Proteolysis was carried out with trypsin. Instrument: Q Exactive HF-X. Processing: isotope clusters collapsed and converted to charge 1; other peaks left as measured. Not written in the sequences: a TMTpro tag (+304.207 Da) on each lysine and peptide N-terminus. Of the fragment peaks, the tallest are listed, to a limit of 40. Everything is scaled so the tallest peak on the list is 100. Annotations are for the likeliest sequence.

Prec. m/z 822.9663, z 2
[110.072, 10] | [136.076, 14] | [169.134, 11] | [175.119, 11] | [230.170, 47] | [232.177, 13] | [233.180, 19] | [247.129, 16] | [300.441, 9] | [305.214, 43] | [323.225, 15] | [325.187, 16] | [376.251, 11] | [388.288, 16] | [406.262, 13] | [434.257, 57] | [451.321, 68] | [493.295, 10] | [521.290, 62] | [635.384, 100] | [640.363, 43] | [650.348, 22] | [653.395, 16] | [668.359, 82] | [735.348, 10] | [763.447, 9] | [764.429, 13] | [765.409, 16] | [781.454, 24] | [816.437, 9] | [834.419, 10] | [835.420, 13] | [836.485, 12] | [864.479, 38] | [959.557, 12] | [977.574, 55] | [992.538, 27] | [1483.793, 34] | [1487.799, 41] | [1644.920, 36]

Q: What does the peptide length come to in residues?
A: It contains 8 residues.

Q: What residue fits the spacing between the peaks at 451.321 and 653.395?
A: The residue mass of tryptophan (W) with oxidation is 202.074, which matches the gap of 202.074.

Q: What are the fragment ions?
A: 451.321: y1 +K, 653.395: y2 +W[Oxidation], 781.454: y3 +Q, 977.574: y5 +PV, 434.257: b1 +E, 521.290: b2 +S, 668.359: b3 +F, 765.409: b4 +P, 864.479: b5 +V, 992.538: b6 +Q, 635.384: y2-H2O, 763.447: y3-H2O, 764.429: y3-NH3, 650.348: b3-H2O, 406.262: a1, 493.295: a2, 640.363: a3, 836.485: a5, 1644.920: precursor, 325.187: int PVQ, 305.214: cleaved tag

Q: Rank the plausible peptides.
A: ESFPVQW[Oxidation]K, highly likely

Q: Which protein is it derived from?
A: Titin (TTN, Q8WZ42), residues 13505 to 13512.

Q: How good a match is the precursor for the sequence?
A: That is an error of +0.7 ppm, since the calculated m/z is 822.9657.

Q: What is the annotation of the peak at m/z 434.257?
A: The peak at m/z 434.257 is the ion b1, which here means the first residue (E), charge 1+.